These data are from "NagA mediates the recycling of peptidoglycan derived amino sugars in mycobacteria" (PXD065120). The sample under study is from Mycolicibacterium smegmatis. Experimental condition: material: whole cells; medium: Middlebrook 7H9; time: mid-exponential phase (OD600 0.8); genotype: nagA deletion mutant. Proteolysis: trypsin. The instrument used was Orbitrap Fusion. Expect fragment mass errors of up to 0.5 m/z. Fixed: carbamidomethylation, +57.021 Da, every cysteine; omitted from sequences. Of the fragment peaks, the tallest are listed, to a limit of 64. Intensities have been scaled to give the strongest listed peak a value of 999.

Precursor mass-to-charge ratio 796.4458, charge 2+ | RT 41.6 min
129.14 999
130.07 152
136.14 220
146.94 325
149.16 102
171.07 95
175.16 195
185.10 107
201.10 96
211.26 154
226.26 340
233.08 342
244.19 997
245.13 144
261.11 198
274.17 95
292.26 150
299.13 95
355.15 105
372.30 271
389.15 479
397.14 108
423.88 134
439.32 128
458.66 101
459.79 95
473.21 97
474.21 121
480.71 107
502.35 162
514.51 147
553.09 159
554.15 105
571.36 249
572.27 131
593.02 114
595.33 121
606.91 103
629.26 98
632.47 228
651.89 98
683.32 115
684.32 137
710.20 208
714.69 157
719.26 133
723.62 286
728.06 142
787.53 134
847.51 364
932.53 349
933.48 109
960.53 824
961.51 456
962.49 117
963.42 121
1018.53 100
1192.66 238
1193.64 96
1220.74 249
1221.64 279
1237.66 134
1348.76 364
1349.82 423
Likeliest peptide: ARVEDIYLPYKPK (prob. 99%)
Elemental formula: C75H118N18O20 | Calculated mass: 1590.8770 Da | Backbone bonds with an ion: 7 of 12 | Precursor neutral mass: 1590.877 Da | Stretches of unproven order: A1-D5, P9-Y10
Marked peaks:
ion	m/z
y2	244.19
y3	372.30
y5	632.47
b5	571.36
b6	684.32
b7	847.51
b8	960.53
b10	1220.74
b11	1348.76
b12++	723.62
y1-H2O	129.14
y2-H2O	226.26
b4-NH3	439.32
a10	1192.66
precursor-H2O++	787.53
imm. Y	136.14
b8 iso1	961.51